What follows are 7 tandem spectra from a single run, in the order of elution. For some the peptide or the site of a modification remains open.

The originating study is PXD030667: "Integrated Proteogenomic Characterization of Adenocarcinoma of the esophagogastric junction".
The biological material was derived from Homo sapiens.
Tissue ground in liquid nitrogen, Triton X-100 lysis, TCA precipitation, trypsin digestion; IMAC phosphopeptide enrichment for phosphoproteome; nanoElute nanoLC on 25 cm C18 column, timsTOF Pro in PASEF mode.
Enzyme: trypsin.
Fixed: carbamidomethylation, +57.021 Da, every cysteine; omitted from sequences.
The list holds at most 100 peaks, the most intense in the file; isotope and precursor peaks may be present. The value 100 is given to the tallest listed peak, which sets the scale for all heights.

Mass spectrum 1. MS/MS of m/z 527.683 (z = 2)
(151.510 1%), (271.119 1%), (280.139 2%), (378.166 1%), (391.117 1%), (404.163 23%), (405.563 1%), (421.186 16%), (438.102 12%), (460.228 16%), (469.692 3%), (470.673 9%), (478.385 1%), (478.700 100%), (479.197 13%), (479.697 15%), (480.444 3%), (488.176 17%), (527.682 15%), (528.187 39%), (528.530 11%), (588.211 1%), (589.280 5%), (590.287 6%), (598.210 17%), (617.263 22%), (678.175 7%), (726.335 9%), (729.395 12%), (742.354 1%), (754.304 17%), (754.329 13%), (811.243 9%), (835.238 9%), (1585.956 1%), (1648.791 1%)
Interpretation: AMREEHS(+79.97)D, 99%
Chemical formula: C37H60N13O19PS | Explained intensity: 47% | Backbone bonds with an ion: 2 of 7
Fragment matches: y3 438.102 | b5 617.263 | b6 754.329 | y5-H3PO4 598.210 | y5-H2O 678.175 | y6-H3PO4 754.304 | a5 589.280 | a6 726.335 | precursor-H3PO4(2+) 478.700

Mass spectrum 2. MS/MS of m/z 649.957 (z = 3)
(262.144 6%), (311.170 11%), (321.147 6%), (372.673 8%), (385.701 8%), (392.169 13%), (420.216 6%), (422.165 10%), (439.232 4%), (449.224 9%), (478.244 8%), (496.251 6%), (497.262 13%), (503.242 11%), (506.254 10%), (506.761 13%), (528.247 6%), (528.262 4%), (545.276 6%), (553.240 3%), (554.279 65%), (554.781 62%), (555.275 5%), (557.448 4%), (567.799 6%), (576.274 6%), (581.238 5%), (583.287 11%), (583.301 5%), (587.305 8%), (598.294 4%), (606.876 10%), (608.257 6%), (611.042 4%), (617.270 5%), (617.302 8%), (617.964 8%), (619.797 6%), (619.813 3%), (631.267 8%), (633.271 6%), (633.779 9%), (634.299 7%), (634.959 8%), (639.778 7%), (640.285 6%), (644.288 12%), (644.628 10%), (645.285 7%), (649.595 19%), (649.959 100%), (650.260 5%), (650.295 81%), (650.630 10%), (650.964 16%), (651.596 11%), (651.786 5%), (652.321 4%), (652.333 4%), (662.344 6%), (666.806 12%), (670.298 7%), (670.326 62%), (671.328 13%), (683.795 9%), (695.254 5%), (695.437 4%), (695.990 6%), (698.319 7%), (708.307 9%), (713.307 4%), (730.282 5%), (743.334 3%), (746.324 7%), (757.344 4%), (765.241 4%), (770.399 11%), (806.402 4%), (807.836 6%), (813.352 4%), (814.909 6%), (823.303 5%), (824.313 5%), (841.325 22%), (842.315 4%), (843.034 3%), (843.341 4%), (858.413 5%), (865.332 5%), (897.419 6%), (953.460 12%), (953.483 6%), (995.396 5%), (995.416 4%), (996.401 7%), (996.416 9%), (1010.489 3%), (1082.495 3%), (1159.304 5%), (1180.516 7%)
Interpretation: GKCS(+79.97)LSQPGPSVSSPHSR, 80% or GKCSLS(+79.97)QPGPSVSSPHSR, 10%
Too few site-determining ions to place the modification firmly.
Fragment matches, assuming the first: y5 583.301 | y6 670.326 | y9 953.483 | y10 1010.489 | y11(2+) 554.279 | b7 841.325 | b9 995.396 | b12(2+) 639.778 | y4-H2O 478.244 | y6-H2O 652.321 | y11-H2O(2+) 545.276 | b5-H3PO4 528.262 | b6-H2O 695.254 | b7-H2O 823.303 | b7-NH3 824.313 | b9-H3PO4 897.419 | b9-H3PO4(2+) 449.224 | b11-H2O(2+) 581.238 | b12-NH3(2+) 631.267 | b13-H3PO4(2+) 634.299 | precursor-H3PO4(3+) 617.302 | precursor-NH3(3+) 644.288 | precursor(3+) 649.959 | int. PSVSSP 555.275 | y11(2+) M+1 554.781 | b12(2+) M+1 640.285 | precursor-NH3(3+) M+1 644.628 | precursor(3+) M+1 650.295 | precursor(3+) M+2 650.630 | precursor(3+) M+3 650.964 | y6 M+1 671.328

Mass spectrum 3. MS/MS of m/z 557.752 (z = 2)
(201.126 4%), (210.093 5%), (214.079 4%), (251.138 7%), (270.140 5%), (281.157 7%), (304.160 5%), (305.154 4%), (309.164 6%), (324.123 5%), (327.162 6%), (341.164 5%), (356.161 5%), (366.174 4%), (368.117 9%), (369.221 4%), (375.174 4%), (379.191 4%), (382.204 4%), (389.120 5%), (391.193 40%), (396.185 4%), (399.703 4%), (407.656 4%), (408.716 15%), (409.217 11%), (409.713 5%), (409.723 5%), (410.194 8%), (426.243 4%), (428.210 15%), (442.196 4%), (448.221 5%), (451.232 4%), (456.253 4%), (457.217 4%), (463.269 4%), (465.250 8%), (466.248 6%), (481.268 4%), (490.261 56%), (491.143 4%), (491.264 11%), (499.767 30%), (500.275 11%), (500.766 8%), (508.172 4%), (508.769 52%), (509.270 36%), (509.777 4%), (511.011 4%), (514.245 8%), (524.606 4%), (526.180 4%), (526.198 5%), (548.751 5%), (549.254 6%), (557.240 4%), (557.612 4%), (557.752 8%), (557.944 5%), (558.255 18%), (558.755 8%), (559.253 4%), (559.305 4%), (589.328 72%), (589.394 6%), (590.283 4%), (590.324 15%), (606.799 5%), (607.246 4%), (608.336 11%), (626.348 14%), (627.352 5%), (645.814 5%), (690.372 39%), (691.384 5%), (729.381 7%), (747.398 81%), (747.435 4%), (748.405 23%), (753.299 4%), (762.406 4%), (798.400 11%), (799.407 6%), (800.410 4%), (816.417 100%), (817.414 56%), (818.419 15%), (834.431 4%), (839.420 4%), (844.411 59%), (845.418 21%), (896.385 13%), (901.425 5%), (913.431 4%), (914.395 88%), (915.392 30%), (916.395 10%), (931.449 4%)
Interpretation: SLS(+79.97)GTVVSER, 99%
Chemical formula: C42H76N13O20P | Explained intensity: 66% | Backbone bonds with an ion: 8 of 9
Fragment matches: y2 304.160 | y3 391.193 | y4 490.261 | y5 589.328 | y6 690.372 | y7 747.398 | y8 914.395 | y9(2+) 514.245 | b2 201.126 | b3 368.117 | b5 526.198 | y7-H2O 729.381 | y8-H3PO4 816.417 | y8-H2O 896.385 | y8-H3PO4(2+) 408.716 | y9-H3PO4(2+) 465.250 | b3-H3PO4 270.140 | b4-H3PO4 327.162 | b5-H3PO4 428.210 | b5-H2O 508.172 | b6-H2O 607.246 | b7-H3PO4 626.348 | precursor-H3PO4(2+) 508.769 | precursor-H2O(2+) 548.751 | precursor-NH3(2+) 549.254 | y8-H3PO4(2+) M+1 409.217 | y8-H3PO4(2+) M+2 409.723 | y4 M+1 491.264 | precursor-H3PO4(2+) M+1 509.270 | b7-H3PO4 M+1 627.352 | y7 M+1 748.405 | y8-H3PO4 M+1 817.414 | y8-H3PO4 M+2 818.419 | y8 M+1 915.392 | y8 M+2 916.395

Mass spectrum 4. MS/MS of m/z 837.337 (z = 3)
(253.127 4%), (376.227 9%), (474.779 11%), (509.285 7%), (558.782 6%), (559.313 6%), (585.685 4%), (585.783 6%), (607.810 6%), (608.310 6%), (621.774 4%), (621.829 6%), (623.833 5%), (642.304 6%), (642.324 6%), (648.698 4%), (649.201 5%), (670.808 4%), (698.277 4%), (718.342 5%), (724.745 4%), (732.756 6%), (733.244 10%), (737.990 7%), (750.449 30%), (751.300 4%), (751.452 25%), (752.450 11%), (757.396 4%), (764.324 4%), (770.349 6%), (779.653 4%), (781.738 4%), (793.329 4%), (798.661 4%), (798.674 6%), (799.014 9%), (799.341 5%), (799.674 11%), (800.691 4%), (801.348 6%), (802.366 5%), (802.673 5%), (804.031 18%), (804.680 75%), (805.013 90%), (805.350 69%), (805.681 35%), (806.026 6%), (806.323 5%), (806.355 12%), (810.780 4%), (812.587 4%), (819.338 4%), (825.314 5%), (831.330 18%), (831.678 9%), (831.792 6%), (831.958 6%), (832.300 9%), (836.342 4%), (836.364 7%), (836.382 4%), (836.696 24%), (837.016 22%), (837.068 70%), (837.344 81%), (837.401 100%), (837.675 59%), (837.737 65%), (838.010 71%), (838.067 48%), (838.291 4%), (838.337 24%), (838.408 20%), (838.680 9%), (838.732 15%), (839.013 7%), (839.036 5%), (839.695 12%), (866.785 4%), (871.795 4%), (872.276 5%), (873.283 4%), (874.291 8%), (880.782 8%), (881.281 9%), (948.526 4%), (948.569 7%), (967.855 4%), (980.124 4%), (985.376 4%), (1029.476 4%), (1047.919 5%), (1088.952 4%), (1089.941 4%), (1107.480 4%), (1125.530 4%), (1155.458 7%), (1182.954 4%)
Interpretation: SNSQS(+79.97)DSHDEEVS(+79.97)PTPPNPVVK, 30% or SNS(+79.97)QSDSHDEEVS(+79.97)PTPPNPVVK, 20% or S(+79.97)NSQSDSHDEEVS(+79.97)PTPPNPVVK, 20% or SNSQSDS(+79.97)HDEEVS(+79.97)PTPPNPVVK, 15%
Too few site-determining ions to place the modification firmly.
Fragment matches, assuming the first: y7 750.449 | y9(2+) 474.779 | y11(2+) 607.810 | b11(2+) 648.698 | b13(2+) 781.738 | b15(2+) 880.782 | y10-H3PO4(2+) 509.285 | b8-H3PO4 825.314 | b13-H3PO4(2+) 732.756 | b15-H3PO4(2+) 831.792 | b15-NH3(2+) 872.276 | precursor-H3PO4(3+) 804.680 | precursor-H2O(3+) 831.330 | precursor(3+) 837.344 | y11(2+) M+1 608.310 | b11(2+) M+1 649.201 | y7 M+1 751.452 | y7 M+2 752.450 | precursor-H3PO4(3+) M+1 805.013 | precursor-H3PO4(3+) M+2 805.350 | precursor-H3PO4(3+) M+3 805.681 | b15-H3PO4(2+) M+1 832.300 | precursor(3+) M+1 837.675 | precursor(3+) M+2 838.010 | precursor(3+) M+3 838.337 | b15(2+) M+1 881.281

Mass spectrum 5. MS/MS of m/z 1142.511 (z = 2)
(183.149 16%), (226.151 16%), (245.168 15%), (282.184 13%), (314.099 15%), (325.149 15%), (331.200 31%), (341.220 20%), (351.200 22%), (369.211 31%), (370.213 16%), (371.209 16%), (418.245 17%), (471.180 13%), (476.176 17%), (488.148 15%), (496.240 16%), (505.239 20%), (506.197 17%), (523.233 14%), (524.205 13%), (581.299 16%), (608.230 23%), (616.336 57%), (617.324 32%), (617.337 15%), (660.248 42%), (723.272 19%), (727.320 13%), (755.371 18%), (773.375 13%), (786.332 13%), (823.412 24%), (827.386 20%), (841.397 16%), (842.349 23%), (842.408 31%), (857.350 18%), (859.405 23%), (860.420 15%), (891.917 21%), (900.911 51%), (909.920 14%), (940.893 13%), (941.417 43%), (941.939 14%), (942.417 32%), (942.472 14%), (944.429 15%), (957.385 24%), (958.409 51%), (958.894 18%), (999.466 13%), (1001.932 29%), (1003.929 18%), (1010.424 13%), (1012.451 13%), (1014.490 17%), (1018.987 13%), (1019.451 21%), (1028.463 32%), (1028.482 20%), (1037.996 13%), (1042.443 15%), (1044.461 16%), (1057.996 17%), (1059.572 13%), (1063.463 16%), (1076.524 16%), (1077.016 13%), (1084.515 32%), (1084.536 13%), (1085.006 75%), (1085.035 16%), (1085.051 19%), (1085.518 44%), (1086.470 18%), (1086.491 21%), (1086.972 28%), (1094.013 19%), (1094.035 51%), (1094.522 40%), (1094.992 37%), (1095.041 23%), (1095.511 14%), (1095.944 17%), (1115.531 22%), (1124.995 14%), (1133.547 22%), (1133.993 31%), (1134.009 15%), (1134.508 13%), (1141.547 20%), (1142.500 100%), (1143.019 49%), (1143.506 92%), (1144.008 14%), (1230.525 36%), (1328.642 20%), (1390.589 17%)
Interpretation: LPASPSGSEDLSSVSSS(+79.97)PTSSPK, 75% or LPASPSGSEDLSSVSS(+79.97)SPTSSPK, 10%
Too few site-determining ions to place the modification firmly.
Fragment matches, assuming the first: y3 331.200 | y6 616.336 | y9 957.385 | y12 1230.525 | y19(2+) 958.409 | y20(2+) 1001.932 | b3 282.184 | b4 369.211 | b10 941.417 | y9-H3PO4 859.405 | y17-H2O(2+) 857.350 | b4-H2O 351.200 | a2 183.149 | a4 341.220 | precursor-NH3(2+) 1134.009 | b4 M+1 370.213 | y6 M+1 617.337 | b10 M+1 942.417 | precursor-NH3(2+) M+1 1134.508

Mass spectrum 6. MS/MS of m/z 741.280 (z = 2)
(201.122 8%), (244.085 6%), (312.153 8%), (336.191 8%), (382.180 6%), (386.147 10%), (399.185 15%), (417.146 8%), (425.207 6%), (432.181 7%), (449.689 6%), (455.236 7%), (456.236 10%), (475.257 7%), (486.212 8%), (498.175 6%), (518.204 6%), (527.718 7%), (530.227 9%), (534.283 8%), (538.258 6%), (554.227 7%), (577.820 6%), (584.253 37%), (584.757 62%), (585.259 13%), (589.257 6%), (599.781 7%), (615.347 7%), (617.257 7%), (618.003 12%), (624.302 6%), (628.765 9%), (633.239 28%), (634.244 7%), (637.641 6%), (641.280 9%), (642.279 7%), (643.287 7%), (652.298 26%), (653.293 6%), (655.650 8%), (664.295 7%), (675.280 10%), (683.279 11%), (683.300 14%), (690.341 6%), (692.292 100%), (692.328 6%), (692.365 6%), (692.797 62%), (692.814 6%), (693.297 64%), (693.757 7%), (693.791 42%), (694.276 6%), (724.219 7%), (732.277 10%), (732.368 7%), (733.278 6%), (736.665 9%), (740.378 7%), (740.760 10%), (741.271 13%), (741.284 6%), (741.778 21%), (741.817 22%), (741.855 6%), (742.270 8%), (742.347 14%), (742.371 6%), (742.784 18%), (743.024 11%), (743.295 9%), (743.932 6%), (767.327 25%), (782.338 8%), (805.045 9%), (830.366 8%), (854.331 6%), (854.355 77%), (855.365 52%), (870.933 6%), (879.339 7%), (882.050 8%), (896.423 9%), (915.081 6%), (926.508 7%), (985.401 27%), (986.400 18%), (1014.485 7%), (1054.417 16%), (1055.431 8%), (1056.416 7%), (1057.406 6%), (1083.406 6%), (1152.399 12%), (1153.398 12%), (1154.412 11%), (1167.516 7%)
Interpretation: TDIS(+79.97)MSDFENSR, 99%
Chemical formula: C56H89N16O27PS | Explained intensity: 46% | Backbone bonds with an ion: 6 of 11
Fragment matches: y5 652.298 | y6 767.327 | y7 854.355 | y8 985.401 | y9 1152.399 | y10(2+) 633.239 | y9-H3PO4 1054.417 | y9-H3PO4(2+) 527.718 | y10-H3PO4 1167.516 | y10-H3PO4(2+) 584.253 | b3-H2O 312.153 | b4-H3PO4 399.185 | b5-H3PO4 530.227 | b6-H3PO4 617.257 | b8-H3PO4 879.339 | precursor-H3PO4(2+) 692.292 | precursor-H2O(2+) 732.277 | precursor-H3PO4(2+) M+1 692.797 | precursor-H3PO4(2+) M+2 693.297 | y7 M+1 855.365 | y8 M+1 986.400 | y9 M+1 1153.398

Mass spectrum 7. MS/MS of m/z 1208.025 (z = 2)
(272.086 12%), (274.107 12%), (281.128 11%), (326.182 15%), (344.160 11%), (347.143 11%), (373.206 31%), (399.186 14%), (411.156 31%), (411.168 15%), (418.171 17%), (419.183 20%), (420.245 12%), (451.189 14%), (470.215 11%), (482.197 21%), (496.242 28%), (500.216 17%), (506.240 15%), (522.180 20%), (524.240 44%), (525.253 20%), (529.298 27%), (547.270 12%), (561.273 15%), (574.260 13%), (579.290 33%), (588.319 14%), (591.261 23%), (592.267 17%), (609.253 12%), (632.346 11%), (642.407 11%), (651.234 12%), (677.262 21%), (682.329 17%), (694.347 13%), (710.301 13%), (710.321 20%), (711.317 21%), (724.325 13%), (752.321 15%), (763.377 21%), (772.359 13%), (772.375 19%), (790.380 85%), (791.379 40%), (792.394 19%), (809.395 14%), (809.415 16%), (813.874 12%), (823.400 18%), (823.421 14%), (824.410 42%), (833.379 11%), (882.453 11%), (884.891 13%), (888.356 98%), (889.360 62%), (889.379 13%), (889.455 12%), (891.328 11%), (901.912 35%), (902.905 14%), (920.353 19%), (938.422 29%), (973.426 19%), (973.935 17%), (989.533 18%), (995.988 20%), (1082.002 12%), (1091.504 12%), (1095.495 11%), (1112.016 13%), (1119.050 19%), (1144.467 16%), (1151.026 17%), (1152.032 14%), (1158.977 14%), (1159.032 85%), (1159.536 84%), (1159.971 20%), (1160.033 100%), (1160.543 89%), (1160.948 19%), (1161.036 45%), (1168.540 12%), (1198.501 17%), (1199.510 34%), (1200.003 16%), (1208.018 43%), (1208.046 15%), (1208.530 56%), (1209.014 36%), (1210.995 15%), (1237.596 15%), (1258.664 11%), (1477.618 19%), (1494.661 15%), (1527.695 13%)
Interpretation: HGTDLWIDNMSSAVPNHS(+79.97)PEK, 99%
Chemical formula: C100H152N29O37PS | Explained intensity: 47% | Backbone bonds with an ion: 8 of 20
Fragment matches: y3 373.206 | y5 677.262 | y7 888.356 | y13 1477.618 | b4 411.168 | b5 524.240 | b6 710.321 | b7 823.400 | b8 938.422 | b14 1527.695 | y5-H3PO4 579.290 | y7-H3PO4 790.380 | y8-H3PO4 889.455 | y14-H3PO4 1494.661 | b5-H2O 506.240 | a6 682.329 | precursor-H3PO4(2+) 1159.032 | precursor-NH3(2+) 1199.510 | precursor(2+) 1208.018 | y7-H3PO4 M+1 791.379 | y7 M+1 889.360 | precursor-H3PO4(2+) M+1 1159.536 | precursor-H3PO4(2+) M+2 1160.033 | precursor-H3PO4(2+) M+3 1160.543 | precursor-NH3(2+) M+1 1200.003 | precursor(2+) M+1 1208.530